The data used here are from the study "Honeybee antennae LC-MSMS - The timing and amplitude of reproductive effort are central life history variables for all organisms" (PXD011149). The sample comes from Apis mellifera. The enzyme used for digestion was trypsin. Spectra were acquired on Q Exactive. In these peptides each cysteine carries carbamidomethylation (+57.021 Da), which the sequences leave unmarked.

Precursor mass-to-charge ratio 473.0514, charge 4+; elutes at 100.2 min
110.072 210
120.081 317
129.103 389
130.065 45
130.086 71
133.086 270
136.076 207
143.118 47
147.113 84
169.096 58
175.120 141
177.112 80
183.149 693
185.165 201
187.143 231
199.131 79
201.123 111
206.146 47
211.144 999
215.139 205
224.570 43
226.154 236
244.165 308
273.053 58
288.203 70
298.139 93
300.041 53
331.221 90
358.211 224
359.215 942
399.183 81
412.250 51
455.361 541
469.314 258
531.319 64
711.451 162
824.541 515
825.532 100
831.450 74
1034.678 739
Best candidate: LTLDSIVLPILNKPKPK (0.90)
Mods: none | Molecular formula: C89H157N21O23 | Calculated mass: 1888.1761 Da | Bonds covered: 7 of 16 | Order not shown by the fragments: L1-T2, L3-L8, P9-I10, N12-K13, P14-K15
Interpreted peaks:
ion	m/z
y1-H2O	129.103
y1-NH3	130.086
y1	147.113
a2	187.143
b2	215.139
y2-H2O	226.154
y2	244.165
y4	469.314
y6	711.451
y7	824.541
y9	1034.678